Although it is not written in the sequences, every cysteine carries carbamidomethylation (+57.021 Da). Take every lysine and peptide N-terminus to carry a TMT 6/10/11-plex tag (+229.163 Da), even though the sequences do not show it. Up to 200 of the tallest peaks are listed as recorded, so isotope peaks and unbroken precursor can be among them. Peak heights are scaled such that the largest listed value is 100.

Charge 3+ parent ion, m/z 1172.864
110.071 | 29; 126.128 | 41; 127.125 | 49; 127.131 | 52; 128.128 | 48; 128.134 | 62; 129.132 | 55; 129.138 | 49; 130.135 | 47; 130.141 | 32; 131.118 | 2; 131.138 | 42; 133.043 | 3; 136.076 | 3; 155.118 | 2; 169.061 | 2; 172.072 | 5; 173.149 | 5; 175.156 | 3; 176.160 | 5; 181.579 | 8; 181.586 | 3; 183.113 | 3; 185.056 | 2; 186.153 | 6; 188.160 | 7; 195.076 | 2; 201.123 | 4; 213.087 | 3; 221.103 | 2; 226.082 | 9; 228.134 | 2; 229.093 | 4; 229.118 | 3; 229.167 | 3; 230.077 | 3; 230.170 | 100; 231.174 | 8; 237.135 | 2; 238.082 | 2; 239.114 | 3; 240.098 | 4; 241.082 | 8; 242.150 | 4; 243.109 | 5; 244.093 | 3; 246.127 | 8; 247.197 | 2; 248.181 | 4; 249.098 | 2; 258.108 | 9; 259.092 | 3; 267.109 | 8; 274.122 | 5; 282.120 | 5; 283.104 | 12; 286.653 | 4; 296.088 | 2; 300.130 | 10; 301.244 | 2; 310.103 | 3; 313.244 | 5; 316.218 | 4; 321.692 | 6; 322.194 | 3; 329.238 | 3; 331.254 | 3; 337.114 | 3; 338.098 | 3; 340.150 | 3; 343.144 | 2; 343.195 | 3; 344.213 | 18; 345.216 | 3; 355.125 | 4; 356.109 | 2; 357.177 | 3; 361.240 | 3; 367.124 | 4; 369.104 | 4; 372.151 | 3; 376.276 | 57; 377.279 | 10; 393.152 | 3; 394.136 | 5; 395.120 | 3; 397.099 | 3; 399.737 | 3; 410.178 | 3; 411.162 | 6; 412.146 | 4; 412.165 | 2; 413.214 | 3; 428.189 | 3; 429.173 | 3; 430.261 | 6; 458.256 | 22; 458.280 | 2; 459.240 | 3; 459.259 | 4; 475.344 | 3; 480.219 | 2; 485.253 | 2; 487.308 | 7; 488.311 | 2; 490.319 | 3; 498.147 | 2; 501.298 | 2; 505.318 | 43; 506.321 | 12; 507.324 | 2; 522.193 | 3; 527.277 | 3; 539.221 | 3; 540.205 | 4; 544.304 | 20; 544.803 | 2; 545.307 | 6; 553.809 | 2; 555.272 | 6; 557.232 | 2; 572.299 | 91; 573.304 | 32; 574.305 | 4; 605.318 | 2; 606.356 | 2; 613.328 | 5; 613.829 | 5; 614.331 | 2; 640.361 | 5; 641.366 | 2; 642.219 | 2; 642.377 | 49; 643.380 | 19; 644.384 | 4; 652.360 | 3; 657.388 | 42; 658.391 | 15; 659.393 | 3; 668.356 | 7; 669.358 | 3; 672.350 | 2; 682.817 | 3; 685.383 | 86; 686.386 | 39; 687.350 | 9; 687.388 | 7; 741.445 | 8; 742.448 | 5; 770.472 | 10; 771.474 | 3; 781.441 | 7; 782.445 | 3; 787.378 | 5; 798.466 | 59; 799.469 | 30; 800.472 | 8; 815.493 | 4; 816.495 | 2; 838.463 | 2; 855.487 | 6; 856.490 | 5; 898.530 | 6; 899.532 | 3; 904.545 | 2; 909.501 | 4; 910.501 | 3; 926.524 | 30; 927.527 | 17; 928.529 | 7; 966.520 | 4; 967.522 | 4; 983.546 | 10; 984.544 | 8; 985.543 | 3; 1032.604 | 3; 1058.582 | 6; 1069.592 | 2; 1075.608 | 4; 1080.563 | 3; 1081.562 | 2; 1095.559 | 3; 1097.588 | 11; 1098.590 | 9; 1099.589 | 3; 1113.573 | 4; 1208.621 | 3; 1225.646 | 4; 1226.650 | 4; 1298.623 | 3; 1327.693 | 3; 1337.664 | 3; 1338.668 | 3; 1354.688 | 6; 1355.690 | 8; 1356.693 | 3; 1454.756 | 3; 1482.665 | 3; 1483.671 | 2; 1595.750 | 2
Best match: NNNIIQGNQEVICIS[Phospho]DS[Phospho]DEENVHEK - 0.99
Modified residues: phosphorylation on S15 and phosphorylation on S17
Molecular formula: C133[13C]8H230N38[15N]2O58P2S
Protein: E3 SUMO-protein ligase PIAS, putative (PF3D7_1360700, A0A5K1K9G1)
Residues: 542-566
Species: Plasmodium falciparum
Stretches of unproven order: V11-D18
Fragment annotation: imm(H) 110.071, tag reporter 126.128, tag reporter 127.125, tag reporter 127.131, tag reporter 128.128, tag reporter 128.134, tag reporter 129.132, tag reporter 129.138, tag reporter 130.135, tag reporter 130.141, tag reporter 131.138, imm(C(cam)) 133.043, GN internal 172.072, EV-CO internal 201.123, EN-H2O internal 226.082, NI internal 228.134, NN internal 229.093, EV internal 229.118, whole tag 230.170, whole tag M+1 231.174, VH internal 237.135, HE-CO internal 239.114, QE-H2O internal 240.098, EE-H2O internal 241.082, IQ internal 242.150, NQ internal 243.109, EN internal 244.093, IC-CO internal 246.127, HE-H2O internal 249.098, QE internal 258.108, EE internal 259.092, HE internal 267.109, IC internal 274.122, QGN internal 300.130, a1 316.218, y3^2 321.692, y3^2 M+1 322.194, b1 344.213, b1 M+1 345.216, QEV internal 357.177, NQE internal 372.151, y1 376.276, y1 M+1 377.279, IQGN internal 413.214, QGNQ internal 428.189, GNQE internal 429.173, a2 430.261, b2 458.256, b2 M+1 459.259, ENVH internal 480.219, y2-H2O 487.308, y2-H2O M+1 488.311, y2 505.318, y2 M+1 506.321, y2 M+2 507.324, a3 544.304, a3 M+1 545.307, b3-NH3 555.272, b3 572.299, b3 M+1 573.304, b3 M+2 574.305, y3 642.377, y3 M+1 643.380, y3 M+2 644.384, a4 657.388, a4 M+1 658.391, a4 M+2 659.393, b4-NH3 668.356, b4-NH3 M+1 669.358, b4 685.383, b4 M+1 686.386, b4 M+2 687.388, y4 741.445, y4 M+1 742.448, a5 770.472, a5 M+1 771.474, b5-NH3 781.441, b5-NH3 M+1 782.445, b5 798.466, b5 M+1 799.469, b5 M+2 800.472, y5-NH3 838.463, y5 855.487, y5 M+1 856.490, a6 898.530, a6 M+1 899.532, b6-NH3 909.501, b6-NH3 M+1 910.501, b6 926.524, b6 M+1 927.527, b6 M+2 928.529, b7-NH3 966.520, b7-NH3 M+1 967.522, b7 983.546, b7 M+1 984.544, b7 M+2 985.543, a8 1069.592, b8-NH3 1080.563, b8-NH3 M+1 1081.562, y7-H2O 1095.559, b8 1097.588, b8 M+1 1098.590, b8 M+2 1099.589, y7 1113.573, b9-NH3 1208.621, b9 1225.646, b9 M+1 1226.650, b10-NH3 1337.664, b10-NH3 M+1 1338.668, b10 1354.688, b10 M+1 1355.690, b10 M+2 1356.693

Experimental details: Origin (species): Plasmodium falciparum 3D7. Conditions of this sample: strain: 3D7 DiCre PP7-HA:loxP; material: schizonts (saponin-lysed parasite pellet); medium: RPMI 1640 with Albumax II in human erythrocytes; extract: SMOAC phosphopeptide enrichment, basic reversed-phase fractionation; tmt channels: vehicle (DMSO) vs rapamycin-induced PP7 disruption, 5 each; fraction: fraction 4. The proteins had been digested by trypsin. Acquisition details: instrument Orbitrap Eclipse, fragmentation HCD.